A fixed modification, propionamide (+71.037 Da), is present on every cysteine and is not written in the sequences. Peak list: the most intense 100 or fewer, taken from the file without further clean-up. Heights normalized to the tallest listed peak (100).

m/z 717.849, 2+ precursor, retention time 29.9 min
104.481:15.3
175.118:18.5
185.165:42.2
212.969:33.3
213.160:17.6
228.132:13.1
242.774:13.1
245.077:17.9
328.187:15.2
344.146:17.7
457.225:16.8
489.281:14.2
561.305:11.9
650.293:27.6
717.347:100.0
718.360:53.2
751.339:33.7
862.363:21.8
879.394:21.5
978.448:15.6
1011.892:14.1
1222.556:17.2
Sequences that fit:
1. LVDEVQTGGGCTGK	good
Modified residues: only the fixed ones; Formula: C58H99N17O23S; Share of listed intensity explained: 50%; Source protein: 4-aminobutyrate aminotransferase, mitochondrial (ABAT, F1MFB7); Protein positions: 335-348; Taxon: Bos taurus; Neutral mass: 1433.683 Da; Peptide ends: one end was not made by the enzyme
Peak assignments: 185.165: a2 | 213.160: b2 | 228.132: internal VQ | 245.077: internal DE | 328.187: b3 | 344.146: internal VDE | 457.225: b4 | 650.293: y7 | 751.339: y8 | 862.363: y9-NH3 | 879.394: y9 | 978.448: y10 | 1222.556: y12

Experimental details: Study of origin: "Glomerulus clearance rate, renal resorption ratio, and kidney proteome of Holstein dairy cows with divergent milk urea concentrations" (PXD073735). The biological material was derived from Bos taurus. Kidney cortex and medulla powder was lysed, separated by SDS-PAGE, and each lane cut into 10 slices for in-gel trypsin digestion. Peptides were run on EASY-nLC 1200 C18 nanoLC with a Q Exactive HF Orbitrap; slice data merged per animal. Sample details: strain: German Holstein; material: kidney cortex and medulla; medium: total mixed ration, 15% crude protein. Protease used: trypsin. The instrument used was Q Exactive HF.